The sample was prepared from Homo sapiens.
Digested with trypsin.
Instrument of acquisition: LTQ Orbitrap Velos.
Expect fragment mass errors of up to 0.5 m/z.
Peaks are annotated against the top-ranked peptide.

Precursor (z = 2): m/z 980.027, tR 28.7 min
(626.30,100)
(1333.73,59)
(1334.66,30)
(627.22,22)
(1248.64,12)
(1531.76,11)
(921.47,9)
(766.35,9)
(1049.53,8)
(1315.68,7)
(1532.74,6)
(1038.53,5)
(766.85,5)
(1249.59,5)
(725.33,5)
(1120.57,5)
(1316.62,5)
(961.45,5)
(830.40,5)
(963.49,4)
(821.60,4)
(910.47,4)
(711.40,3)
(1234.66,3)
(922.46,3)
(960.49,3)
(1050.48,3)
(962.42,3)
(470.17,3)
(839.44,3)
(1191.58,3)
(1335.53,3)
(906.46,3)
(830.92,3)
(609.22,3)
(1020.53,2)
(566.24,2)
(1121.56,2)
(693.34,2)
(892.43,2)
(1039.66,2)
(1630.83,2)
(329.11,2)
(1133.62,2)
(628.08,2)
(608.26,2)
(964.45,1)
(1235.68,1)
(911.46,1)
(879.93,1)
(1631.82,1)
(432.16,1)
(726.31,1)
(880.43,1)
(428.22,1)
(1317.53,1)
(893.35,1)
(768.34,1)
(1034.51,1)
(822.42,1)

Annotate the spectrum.
ion	m/z
y4	432.16
y6	626.30
y7	725.33
y9	921.47
y11	1049.53
y12	1120.57
y13	1191.58
y14	1248.64
y17	1531.76
y17^2	766.35
y18^2	830.40
b4	428.22
b7	711.40
b9	839.44
b10	910.47
b12	1038.53
b14	1234.66
b15	1333.73
b18	1630.83
y6-H2O	608.26
y6-NH3	609.22
y10-H2O	960.49
y10-NH3	961.45
b7-H2O	693.34
b10-H2O	892.43
b11-H2O	963.49
b12-H2O	1020.53
b15-H2O	1315.68
y6+i	627.22
y7+i	726.31
b10+i	911.46
y9+i	922.46
y10-NH3+i	962.42
b12+i	1039.66
y11+i	1050.48
y12+i	1121.56
b14+i	1235.68
y14+i	1249.59
b15+i	1334.66
y17+i	1532.74
b18+i	1631.82

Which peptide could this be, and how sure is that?
TVVQPSVGAAAGPVVPPCPGR (0.99)